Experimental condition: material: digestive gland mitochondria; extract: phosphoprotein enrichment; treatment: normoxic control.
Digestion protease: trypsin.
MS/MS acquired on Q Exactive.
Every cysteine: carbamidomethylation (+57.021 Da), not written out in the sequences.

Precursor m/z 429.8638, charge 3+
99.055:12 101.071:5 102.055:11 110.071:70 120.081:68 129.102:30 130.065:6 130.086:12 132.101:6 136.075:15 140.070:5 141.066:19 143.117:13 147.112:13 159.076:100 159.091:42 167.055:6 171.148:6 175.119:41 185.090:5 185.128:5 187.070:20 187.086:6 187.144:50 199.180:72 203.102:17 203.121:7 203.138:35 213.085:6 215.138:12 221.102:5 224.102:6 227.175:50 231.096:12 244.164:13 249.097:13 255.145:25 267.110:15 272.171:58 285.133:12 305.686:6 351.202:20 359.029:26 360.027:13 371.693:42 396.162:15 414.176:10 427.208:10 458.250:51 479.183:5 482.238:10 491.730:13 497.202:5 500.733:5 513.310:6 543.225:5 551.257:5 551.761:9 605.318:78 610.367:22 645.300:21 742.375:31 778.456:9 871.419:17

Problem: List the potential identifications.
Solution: DATEEHFWPR
Estimated probability: 99%

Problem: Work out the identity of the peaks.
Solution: 159.076 (a2); 605.318 (y4); 110.071 (immonium H); 120.081 (immonium F); 272.171 (y2); 458.250 (y3); 159.091 (immonium W); 371.693 (y5^2+); 175.119 (y1); 742.375 (y5); 255.145 (y2-17); 187.070 (b2); 871.419 (y6); 203.102 (int. TE-28); 396.162 (int. EHF-18); 267.110 (int. EH); 491.730 (y7-18^2+); 249.097 (int. EH-18); 231.096 (int. TE); 285.133 (int. HF); 102.055 (immonium E); 427.208 (y6-18^2+); 414.176 (int. EHF); 213.085 (int. TE-18); 551.257 (y8^2+); 500.733 (y7^2+)

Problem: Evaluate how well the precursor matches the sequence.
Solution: The mass error is +1.2 ppm, as the calculated m/z is 429.8633.

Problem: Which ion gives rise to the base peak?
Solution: At m/z 159.076: a2, corresponding to the first 2 residues (DA), charge 1+, minus CO.

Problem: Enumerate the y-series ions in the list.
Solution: y1, y2, y3, y4, y5, y6, y7 and y8.

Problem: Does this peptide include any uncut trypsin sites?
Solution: No missed cleavages.